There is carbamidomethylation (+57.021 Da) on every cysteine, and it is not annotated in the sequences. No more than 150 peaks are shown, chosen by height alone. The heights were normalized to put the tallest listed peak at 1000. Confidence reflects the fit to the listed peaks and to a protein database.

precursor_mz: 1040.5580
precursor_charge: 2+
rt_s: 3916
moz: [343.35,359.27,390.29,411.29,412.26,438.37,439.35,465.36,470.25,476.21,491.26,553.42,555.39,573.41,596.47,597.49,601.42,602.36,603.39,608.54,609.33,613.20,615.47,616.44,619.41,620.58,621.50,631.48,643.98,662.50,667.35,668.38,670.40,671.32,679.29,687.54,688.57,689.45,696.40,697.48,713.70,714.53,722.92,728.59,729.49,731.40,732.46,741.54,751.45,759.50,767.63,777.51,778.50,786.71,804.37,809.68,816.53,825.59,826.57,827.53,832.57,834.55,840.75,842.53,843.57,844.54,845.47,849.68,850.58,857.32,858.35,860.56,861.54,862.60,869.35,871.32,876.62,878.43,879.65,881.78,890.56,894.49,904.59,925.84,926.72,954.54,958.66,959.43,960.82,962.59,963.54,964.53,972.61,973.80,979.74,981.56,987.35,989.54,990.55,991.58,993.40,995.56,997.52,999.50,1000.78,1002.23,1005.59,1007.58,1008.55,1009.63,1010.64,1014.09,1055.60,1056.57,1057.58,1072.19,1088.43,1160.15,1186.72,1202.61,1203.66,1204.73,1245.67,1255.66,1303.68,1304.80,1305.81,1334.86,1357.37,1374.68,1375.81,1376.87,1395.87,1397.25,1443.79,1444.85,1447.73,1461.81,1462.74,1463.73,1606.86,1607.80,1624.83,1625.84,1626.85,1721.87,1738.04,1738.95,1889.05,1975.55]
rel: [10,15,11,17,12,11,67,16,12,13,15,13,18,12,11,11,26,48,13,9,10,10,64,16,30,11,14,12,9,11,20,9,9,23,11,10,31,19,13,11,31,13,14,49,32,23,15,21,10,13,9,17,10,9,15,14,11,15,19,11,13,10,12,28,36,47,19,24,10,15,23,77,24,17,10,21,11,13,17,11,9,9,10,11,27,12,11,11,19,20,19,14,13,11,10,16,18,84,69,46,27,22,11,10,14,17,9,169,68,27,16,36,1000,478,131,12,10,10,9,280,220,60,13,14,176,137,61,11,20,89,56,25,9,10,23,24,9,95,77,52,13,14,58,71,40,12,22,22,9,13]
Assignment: QTLLYSATFPTEIQQLAR
Posterior probability: 0.99
Alternative assignments: none in contention
Modified residues: none | Chemical formula: C94H150N24O29 | Calculated mass: 2079.1001 Da | Error: +0.7 ppm | Cleavages seen: 9 of 17 | Protein: Probable eukaryotic initiation factor 4A (TCDM_00483, V5BS80) | Residues: 322-339 | Taxon: Trypanosoma cruzi
Ions assigned: y9 = 1055.60, y9 M+1 = 1056.57, y10 = 1202.61, y10 M+1 = 1203.66, y11 = 1303.68, b9-H2O = 1007.58, y11 M+1 = 1304.80, y13 = 1461.81, y12 = 1374.68, y13 M+1 = 1462.74, y14 M+1 = 1625.84, b4-NH3 = 439.35, y5 = 615.47, y14 = 1624.83, y12 M+1 = 1375.81, y6 = 728.59, b5-NH3 = 602.36, b5 = 619.41, b5-H2O = 601.42, y13-NH3 = 1444.85, y13-H2O = 1443.79, y13++ = 731.40, y15 = 1738.04, y15 M+1 = 1738.95, y5 M+1 = 616.44, b5-NH3 M+1 = 603.39, b5 M+1 = 620.58

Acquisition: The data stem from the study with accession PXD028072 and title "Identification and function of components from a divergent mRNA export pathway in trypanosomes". Species of origin: Trypanosoma cruzi Dm28c. Sample details: strain: Dm28c; genotype: wild type. Proteolytic enzyme: trypsin. Spectra were acquired on LTQ Orbitrap XL ETD. Low-resolution MS/MS; allow 0.5 m/z on fragment masses.